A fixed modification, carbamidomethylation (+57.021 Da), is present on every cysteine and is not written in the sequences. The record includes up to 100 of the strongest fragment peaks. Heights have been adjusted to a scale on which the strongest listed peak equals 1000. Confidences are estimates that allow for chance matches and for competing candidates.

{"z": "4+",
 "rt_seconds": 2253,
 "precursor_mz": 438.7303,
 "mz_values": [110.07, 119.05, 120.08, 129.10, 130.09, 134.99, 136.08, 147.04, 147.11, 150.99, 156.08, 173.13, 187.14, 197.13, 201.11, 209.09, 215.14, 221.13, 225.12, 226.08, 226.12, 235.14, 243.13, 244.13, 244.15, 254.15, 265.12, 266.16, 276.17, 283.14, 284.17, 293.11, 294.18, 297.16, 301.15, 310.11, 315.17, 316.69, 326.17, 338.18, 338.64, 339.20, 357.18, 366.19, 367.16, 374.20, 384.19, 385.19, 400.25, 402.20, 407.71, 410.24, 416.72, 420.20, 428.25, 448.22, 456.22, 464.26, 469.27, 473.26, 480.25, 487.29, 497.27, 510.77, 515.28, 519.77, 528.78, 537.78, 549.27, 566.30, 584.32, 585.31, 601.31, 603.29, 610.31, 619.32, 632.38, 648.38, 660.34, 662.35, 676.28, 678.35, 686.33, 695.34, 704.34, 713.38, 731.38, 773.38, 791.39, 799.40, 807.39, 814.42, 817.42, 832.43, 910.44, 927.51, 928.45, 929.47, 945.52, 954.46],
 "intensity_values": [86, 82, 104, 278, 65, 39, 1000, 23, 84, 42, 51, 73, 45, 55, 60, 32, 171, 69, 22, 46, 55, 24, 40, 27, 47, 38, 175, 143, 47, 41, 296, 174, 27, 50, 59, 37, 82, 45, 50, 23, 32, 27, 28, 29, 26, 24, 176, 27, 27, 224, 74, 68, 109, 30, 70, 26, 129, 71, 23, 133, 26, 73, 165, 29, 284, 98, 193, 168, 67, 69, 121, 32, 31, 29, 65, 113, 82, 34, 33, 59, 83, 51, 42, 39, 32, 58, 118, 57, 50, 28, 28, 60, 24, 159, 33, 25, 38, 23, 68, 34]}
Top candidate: DKGTLYELTFKGDHK - firm
Molecular formula: C79H122N20O25
Calculated mass: 1750.8890 Da
Share of listed intensity explained: 72%
Bond coverage: 12 of 14
From protein: Chondroitin sulfate N-acetylgalactosaminyltransferase 1 (CSGALNACT1, Q8TDX6)
Residues: 219-233
Protein's organism: Homo sapiens
Neutral mass: 1750.892 Da
Fragment assignments: y1 = 147.11, y2 = 284.17, y4 = 456.22, y5 = 584.32, y6 = 731.38, y6 2+ = 366.19, y7 = 832.43, y7 2+ = 416.72, y8 = 945.52, y8 2+ = 473.26, y9 2+ = 537.78, y10 2+ = 619.32, b2 = 244.13, b3 = 301.15, b4 = 402.20, b5 = 515.28, b7 = 807.39, y1-H2O = 129.10, y1-NH3 = 130.09, y2-H2O = 266.16, y5-H2O = 566.30, y6-H2O = 713.38, y7-H2O = 814.42, y7-H2O 2+ = 407.71, y8-H2O = 927.51, y8-H2O 2+ = 464.26, y9-H2O 2+ = 528.78, y10-H2O 2+ = 610.31, b2-H2O = 226.12, b3-H2O = 283.14, b4-H2O = 384.19, b5-H2O = 497.27, b6-H2O = 660.34, a4 = 374.20, a5 = 487.29, internal TL-CO = 187.14, internal TL-H2O = 197.13, internal TL = 215.14, internal EL-H2O = 225.12, internal EL = 243.13, internal YE-CO = 265.12, internal FK = 276.17, internal YE = 293.11, internal GDH = 310.11, internal KGTL = 400.25, internal FKGD = 448.22, H immonium = 110.07, F immonium = 120.08, Y immonium = 136.08

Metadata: Sampled organism(s): Homo sapiens. Digestion enzyme: trypsin. The spectra were recorded with HCD fragmentation.